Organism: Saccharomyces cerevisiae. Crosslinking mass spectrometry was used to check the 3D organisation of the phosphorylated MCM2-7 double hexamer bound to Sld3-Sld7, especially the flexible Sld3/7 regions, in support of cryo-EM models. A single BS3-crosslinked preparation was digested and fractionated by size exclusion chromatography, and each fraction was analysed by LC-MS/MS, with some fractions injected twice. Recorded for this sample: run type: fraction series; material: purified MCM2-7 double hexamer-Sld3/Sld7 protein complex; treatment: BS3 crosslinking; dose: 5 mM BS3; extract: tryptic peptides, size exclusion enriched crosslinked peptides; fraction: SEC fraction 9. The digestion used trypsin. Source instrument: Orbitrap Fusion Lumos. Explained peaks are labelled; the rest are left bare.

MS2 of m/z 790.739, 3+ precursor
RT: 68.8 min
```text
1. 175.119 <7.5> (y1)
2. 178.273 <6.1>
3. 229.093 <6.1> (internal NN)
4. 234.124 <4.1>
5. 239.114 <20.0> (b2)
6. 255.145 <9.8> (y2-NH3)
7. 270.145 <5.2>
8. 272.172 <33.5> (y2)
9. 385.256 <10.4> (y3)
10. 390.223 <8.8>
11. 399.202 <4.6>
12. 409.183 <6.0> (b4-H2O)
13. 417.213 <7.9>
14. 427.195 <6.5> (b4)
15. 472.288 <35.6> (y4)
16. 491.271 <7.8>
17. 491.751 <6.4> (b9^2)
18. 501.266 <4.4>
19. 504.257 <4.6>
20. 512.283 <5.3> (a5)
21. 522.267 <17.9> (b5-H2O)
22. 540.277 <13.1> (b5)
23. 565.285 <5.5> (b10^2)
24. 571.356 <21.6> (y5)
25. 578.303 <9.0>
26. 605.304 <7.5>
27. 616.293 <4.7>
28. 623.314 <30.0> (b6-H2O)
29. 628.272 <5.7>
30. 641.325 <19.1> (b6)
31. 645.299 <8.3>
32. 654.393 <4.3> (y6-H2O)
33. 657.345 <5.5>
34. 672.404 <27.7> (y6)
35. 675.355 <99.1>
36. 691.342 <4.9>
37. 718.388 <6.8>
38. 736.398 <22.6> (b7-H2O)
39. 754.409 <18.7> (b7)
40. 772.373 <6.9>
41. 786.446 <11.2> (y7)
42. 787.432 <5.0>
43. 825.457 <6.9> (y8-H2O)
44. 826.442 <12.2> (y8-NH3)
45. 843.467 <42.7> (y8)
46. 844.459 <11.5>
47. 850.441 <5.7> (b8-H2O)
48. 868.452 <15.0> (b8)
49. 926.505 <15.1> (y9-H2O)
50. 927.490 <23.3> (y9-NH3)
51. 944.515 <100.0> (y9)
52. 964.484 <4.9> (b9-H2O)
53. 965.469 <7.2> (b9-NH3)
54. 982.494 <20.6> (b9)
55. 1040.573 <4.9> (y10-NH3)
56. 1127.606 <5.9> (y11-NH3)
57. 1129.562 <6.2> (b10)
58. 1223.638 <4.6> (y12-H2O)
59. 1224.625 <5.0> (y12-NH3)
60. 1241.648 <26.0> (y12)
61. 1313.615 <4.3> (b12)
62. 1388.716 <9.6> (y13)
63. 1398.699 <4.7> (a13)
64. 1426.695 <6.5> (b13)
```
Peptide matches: {"HTTSITINNFN(-nh3)SITGNTVSLPR": "low, 40%"}